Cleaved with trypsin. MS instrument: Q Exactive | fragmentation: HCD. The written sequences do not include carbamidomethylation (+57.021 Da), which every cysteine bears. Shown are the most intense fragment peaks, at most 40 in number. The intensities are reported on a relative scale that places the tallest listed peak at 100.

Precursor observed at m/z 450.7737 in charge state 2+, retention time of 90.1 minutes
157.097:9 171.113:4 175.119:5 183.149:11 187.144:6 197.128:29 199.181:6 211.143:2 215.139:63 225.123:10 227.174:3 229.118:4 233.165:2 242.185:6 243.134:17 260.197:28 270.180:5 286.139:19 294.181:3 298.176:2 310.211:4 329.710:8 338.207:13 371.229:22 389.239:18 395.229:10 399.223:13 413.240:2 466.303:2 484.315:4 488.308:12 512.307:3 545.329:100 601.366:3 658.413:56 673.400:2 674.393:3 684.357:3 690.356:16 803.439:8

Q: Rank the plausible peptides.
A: ELLGVELK
Match confidence: very strong, 99%
Not ruled out: none found

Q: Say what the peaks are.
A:
int GV: 157.097
int LG: 171.113
int LL-CO: 199.181
a2: 215.139
b2-H2O: 225.123
int LL: 227.174
int VE: 229.118
y2-H2O: 242.185
b2: 243.134
y2: 260.197
int LGV: 270.180
int GVE: 286.139
y6++: 329.710
b3-H2O: 338.207
y3-H2O: 371.229
y3: 389.239
b4-H2O: 395.229
int LGVE: 399.223
b4: 413.240
a5: 484.315
y4: 488.308
b5: 512.307
y5: 545.329
y6: 658.413

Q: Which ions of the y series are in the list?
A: y2, y3, y4, y5 and y6.